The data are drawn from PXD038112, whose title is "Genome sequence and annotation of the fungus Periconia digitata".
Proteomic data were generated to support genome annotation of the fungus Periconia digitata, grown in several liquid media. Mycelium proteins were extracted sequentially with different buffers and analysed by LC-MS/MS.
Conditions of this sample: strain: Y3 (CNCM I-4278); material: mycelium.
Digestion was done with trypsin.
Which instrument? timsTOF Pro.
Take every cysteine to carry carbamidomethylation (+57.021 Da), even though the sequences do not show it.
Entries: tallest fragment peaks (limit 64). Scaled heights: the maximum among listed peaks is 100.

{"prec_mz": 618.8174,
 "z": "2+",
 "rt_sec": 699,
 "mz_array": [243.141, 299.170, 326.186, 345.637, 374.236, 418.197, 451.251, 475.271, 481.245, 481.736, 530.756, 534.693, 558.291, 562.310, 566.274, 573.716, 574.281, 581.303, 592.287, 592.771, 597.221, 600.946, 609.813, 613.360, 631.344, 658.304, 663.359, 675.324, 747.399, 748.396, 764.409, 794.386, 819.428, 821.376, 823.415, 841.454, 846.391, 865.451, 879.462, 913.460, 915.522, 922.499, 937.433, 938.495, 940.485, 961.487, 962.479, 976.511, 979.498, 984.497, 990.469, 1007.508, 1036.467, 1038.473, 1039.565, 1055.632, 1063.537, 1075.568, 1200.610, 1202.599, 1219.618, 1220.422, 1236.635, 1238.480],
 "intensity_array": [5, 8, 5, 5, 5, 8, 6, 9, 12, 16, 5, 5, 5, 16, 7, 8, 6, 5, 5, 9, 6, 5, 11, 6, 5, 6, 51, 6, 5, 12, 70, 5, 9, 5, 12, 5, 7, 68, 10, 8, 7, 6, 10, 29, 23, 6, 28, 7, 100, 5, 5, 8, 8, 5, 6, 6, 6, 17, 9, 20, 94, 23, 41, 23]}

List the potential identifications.
SGINTTTSTLNK
Estimated confidence: 99%

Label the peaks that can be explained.
374.236,y3
562.310,y5
663.359,y6
764.409,y7
865.451,y8
979.498,y9
574.281,b6
675.324,b7
243.141,y2-H2O
961.487,y9-H2O
962.479,y9-NH3
481.245,y9-H2O 2+
481.736,y9-NH3 2+
1075.568,y10-NH3
658.304,b7-NH3
609.813,parent-H2O 2+
1236.635,parent

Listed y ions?
y3, y5, y6, y7, y8 and y9.